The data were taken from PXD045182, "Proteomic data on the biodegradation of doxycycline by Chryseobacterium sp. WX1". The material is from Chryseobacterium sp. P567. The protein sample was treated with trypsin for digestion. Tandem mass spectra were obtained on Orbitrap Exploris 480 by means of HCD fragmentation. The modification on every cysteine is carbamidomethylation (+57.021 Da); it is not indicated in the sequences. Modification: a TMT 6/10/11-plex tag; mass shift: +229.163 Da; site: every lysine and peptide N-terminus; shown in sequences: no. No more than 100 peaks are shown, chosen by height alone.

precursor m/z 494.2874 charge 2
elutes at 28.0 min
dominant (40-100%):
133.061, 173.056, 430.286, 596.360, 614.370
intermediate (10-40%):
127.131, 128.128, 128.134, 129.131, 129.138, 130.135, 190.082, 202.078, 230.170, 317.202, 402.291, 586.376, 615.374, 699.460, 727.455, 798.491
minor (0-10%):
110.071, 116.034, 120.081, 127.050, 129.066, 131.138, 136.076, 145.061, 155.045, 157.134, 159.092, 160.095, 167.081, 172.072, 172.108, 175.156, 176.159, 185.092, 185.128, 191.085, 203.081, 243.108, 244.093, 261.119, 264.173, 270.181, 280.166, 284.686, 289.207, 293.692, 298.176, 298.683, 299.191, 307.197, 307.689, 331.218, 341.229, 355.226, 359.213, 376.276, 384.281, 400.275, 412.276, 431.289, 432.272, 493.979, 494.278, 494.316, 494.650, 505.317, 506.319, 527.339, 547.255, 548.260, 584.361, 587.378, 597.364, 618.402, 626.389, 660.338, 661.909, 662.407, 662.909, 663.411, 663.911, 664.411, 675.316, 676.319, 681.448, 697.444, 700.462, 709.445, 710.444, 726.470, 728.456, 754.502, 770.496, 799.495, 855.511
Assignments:
| m/z | ion |
|---|---|
| 133.061 | y(1) |
| 190.082 | y(2) |
| 261.119 | y(3) |
| 317.202 | b(1) |
| 430.286 | b(2) |
| 527.339 | b(3) |
| 614.370 | b(4) |
| 727.455 | b(5) |
| 798.491 | b(6) |
| 855.511 | b(7) |
| 116.034 | y(1)-NH3 |
| 172.072 | y(2)-H2O |
| 173.056 | y(2)-NH3 |
| 243.108 | y(3)-H2O |
| 244.093 | y(3)-NH3 |
| 412.276 | b(2)-H2O |
| 596.360 | b(4)-H2O |
| 709.445 | b(5)-H2O |
| 289.207 | a(1) |
| 402.291 | a(2) |
| 586.376 | a(4) |
| 699.460 | a(5) |
| 770.496 | a(6) |
| 129.066 | internal-AG |
| 157.134 | internal-IA-CO |
| 167.081 | internal-PS-H2O |
| 185.092 | internal-PS |
| 185.128 | internal-IA |
| 280.166 | internal-LPS-H2O |
| 298.176 | internal-LPS |
| 230.170 | cleaved tag |
| 127.131 | reporter ion |
| 128.128 | reporter ion |
| 128.134 | reporter ion |
| 129.131 | reporter ion |
| 129.138 | reporter ion |
| 130.135 | reporter ion |
| 131.138 | reporter ion |
| 191.085 | y(2) isotope |
| 431.289 | b(2) isotope |
| 587.378 | a(4) isotope |
| 597.364 | b(4)-H2O isotope |
| 615.374 | b(4) isotope |
| 700.462 | a(5) isotope |
| 710.444 | b(5)-H2O isotope |
| 728.456 | b(5) isotope |
| 799.495 | b(6) isotope |
Leading candidate: SLPSIAGN
Estimated confidence: high, 99%
Also possible: nothing close
PTMs: only the fixed ones; Molecular formula: C40[13C]4H75N10[15N]O14; Precursor error: +0.3 ppm; Share of listed intensity explained: 85%; Backbone bonds with an ion: 7 of 7; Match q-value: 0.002; Peptide ends: one end was not made by the enzyme; Order not shown by the fragments: none